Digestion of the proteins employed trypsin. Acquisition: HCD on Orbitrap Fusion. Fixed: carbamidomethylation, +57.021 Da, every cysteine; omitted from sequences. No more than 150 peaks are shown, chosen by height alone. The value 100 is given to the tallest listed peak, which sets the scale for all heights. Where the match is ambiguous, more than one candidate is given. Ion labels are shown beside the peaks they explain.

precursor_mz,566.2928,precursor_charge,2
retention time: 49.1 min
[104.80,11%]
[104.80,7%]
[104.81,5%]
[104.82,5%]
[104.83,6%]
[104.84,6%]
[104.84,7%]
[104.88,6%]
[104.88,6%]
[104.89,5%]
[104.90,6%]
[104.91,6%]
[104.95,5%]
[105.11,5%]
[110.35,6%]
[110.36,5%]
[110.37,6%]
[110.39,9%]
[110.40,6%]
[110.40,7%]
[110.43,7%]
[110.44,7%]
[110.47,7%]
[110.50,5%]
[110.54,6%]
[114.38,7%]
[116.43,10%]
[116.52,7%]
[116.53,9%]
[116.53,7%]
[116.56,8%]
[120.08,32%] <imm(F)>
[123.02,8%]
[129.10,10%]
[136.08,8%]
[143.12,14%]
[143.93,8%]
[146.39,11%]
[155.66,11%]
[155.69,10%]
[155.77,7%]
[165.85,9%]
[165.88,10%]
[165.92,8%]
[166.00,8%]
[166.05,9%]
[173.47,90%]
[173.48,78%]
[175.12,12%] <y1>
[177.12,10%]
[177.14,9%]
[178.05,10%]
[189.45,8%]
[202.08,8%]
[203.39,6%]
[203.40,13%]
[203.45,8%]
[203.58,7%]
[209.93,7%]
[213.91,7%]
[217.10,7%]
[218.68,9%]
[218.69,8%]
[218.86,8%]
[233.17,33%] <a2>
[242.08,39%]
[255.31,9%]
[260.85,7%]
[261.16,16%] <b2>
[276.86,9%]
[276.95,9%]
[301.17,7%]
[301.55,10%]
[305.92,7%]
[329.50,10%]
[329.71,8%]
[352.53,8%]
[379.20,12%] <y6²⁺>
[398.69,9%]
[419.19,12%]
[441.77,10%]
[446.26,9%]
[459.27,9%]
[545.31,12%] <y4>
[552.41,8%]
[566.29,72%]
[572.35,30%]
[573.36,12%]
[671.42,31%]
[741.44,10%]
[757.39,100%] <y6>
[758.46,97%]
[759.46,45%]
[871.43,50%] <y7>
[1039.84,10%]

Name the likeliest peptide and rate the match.
LFNPDELQR (probable)

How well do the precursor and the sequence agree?
We calculate m/z 566.2933, so the error is -0.9 ppm.